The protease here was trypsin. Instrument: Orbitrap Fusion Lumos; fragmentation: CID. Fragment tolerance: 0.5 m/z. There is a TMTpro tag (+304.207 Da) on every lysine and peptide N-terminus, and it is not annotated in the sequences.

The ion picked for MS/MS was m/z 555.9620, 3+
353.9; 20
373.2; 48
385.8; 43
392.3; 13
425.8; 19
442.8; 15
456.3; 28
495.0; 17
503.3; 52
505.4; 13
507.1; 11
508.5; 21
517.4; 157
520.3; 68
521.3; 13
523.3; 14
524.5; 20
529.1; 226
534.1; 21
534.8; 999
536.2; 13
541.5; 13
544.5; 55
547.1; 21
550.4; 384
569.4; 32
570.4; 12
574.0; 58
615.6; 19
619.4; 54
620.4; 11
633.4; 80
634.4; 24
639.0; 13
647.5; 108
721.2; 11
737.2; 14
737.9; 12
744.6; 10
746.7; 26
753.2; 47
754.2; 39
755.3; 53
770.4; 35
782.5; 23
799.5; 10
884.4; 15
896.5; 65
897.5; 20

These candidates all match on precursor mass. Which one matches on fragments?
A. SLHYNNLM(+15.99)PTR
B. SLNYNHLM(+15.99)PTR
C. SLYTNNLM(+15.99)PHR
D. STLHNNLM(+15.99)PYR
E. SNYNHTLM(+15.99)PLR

Choose B, SLNYNHLM(+15.99)PTR.

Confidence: confident
Labelled peaks: y(3) 373.2; y(6)++ 385.8; y(4)-NH3 503.3; b(6)++ 517.4; y(4) 520.3; y(4) isotope 521.3; prec-H2O+++ 550.4; b(7)++ 574.0; b(3) 619.4; b(3) isotope 620.4; y(5) 633.4; y(5) isotope 634.4; b(8)++ 647.5; y(6) 770.4; b(4) 782.5; b(5) 896.5; b(5) isotope 897.5